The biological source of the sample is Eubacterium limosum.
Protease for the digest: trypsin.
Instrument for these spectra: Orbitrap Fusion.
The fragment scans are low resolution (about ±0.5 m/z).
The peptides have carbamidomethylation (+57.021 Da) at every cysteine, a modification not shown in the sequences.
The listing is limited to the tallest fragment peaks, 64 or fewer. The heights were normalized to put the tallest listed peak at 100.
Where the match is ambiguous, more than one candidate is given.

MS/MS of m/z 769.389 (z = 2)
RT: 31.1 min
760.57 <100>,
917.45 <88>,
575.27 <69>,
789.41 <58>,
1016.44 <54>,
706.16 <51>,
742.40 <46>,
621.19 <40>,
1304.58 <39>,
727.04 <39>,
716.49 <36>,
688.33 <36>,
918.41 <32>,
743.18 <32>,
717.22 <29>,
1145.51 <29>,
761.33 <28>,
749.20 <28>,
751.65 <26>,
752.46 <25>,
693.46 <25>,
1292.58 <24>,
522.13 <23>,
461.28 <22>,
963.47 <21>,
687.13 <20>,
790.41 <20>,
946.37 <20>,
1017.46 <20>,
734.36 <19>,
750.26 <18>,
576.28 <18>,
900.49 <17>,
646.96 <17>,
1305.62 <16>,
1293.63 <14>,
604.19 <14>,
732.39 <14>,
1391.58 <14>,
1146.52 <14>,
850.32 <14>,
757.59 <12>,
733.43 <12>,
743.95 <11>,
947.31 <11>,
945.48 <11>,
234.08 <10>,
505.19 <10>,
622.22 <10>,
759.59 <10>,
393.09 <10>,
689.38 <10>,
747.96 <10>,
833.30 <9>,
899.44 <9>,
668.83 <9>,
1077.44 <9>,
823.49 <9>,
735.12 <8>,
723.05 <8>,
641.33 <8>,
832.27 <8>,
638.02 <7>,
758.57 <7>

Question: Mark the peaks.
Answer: 234.08 [y2 +SK], 461.28 [y4 +NI], 575.27 [y5 +N], 688.33 [y6 +L], 789.41 [y7 +T], 917.45 [y8 +Q], 1016.44 [y9 +V], 1145.51 [y10 +E], 1292.58 [y11 +F], 646.96 [y11^2], 393.09 [b3 +MNF], 522.13 [b4 +E], 621.19 [b5 +V], 749.20 [b6 +Q], 850.32 [b7 +T], 963.47 [b8 +L], 1077.44 [b9 +N], 1304.58 [b11 +NI], 1391.58 [b12 +S], 899.44 [y8-18], 638.02 [y11-18^2], 505.19 [b4-17], 604.19 [b5-17], 832.27 [b7-18], 833.30 [b7-17], 945.48 [b8-18], 946.37 [b8-17], 760.57 [parent-18^2], 576.28 [y5 isotope], 622.22 [b5 isotope], 689.38 [y6 isotope], 790.41 [y7 isotope], 918.41 [y8 isotope], 947.31 [b8-17 isotope], 1017.46 [y9 isotope], 1146.52 [y10 isotope], 1293.63 [y11 isotope], 1305.62 [b11 isotope]

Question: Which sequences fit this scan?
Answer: MNFEVQTLNNISK (0.99)

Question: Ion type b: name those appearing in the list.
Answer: b3, b4, b5, b6, b7, b8, b9, b11 and b12.

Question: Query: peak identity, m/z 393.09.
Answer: m/z 393.09 corresponds to b3, i.e. the first 3 residues (MNF), charge 1+.

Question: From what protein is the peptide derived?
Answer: D-3-phosphoglycerate dehydrogenase (B2M23_00270, A0AAC9W1P4), residues 1 to 13 (shared; other genes: 1).